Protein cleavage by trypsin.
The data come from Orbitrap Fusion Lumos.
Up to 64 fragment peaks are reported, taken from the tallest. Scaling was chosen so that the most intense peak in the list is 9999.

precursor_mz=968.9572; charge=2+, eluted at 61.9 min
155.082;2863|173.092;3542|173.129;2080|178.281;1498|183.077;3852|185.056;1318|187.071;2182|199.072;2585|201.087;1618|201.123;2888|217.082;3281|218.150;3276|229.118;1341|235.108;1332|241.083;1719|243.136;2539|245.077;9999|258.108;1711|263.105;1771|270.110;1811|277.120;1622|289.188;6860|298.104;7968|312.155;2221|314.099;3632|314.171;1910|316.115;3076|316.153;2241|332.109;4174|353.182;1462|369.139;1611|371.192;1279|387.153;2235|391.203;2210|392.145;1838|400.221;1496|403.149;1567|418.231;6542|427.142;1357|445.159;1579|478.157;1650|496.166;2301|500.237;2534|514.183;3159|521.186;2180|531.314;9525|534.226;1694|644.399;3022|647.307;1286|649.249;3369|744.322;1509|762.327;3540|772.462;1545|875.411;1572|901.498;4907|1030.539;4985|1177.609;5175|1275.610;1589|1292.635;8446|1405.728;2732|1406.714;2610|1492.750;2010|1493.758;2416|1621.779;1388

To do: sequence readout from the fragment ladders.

Precursor (2+) at m/z 968.9572: neutral mass 1935.900 Da.

From the C-terminus, the y series, with water plus one proton (19.018) as its origin:
y2 218.150: +199.132 = a gap that could be A + K
y3 289.188: +71.038 = A
y4 418.231: +129.043 = E
y5 531.314: +113.083 = L/I
y6 644.399: +113.085 = L/I
y7 772.462: +128.063 = Q
y8 901.498: +129.036 = E
y9 1030.539: +129.041 = E
y10 1177.609: +147.070 = F
y11 1292.635: +115.026 = tentatively D
y12 1405.728: +113.093 = L/I
y13 1492.750: +87.022 = S
y14 1621.779: +129.029 = E
Last y -> MH+ (whole peptide): 315.13 = a gap that could be E + W

b series read N-terminus first; origin at a proton (1.007):
b2 201.087: +200.080 = a gap that could be A + E, or C + P
b3 316.115: +115.028 = D
b4 445.159: +129.044 = E

These steps get as far as {200.080}DESL{115.026}FEEQLLEA{199.132}, leaving the gaps open. L is written for L/I.

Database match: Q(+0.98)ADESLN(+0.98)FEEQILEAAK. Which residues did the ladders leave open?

Q(+0.98)A weighs 200.080, for the gap of 200.080.
N(+0.98) weighs 115.027, for the gap of 115.026.
AK weighs 199.132, for the gap of 199.132.
Calculated mass 1935.895 Da; observed 1935.900 Da.

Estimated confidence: 99%
Peaks accounted for:
| m/z | ion |
|---|---|
| 173.09 | a2 |
| 183.08 | b2-18 |
| 187.07 | internal AD |
| 199.07 | internal ES-18 |
| 201.09 | b2 |
| 201.12 | y2-17 |
| 217.08 | internal ES |
| 218.15 | y2 |
| 229.12 | internal LN(+0.98) |
| 235.11 | internal N(+0.98)F-28 |
| 243.14 | internal LE |
| 245.08 | internal DE |
| 258.11 | internal EQ |
| 263.11 | internal N(+0.98)F |
| 277.12 | internal FE |
| 289.19 | y3 |
| 298.10 | b3-18 |
| 314.10 | internal DES-18 |
| 314.17 | internal LEA |
| 316.12 | b3 |
| 316.15 | internal SLN(+0.98) |
| 332.11 | internal DES |
| 353.18 | internal EQI-18 |
| 369.14 | internal EEQ-18 |
| 371.19 | internal EQI |
| 387.15 | internal EEQ |
| 392.15 | internal N(+0.98)FE |
| 400.22 | y4-18 |
| 403.15 | internal ADES |
| 418.23 | y4 |
| 427.14 | b4-18 |
| 445.16 | b4 |
| 500.24 | internal EEQI |
| 514.18 | b5-18 |
| 521.19 | internal N(+0.98)FEE |
| 531.31 | y5 |
| 644.40 | y6 |
| 772.46 | y7 |
| 901.50 | y8 |
| 1030.54 | y9 |
| 1177.61 | y10 |
| 1275.61 | y11-17 |
| 1292.64 | y11 |
| 1405.73 | y12 |
| 1492.75 | y13 |
| 1493.76 | y13+i |
| 1621.78 | y14 |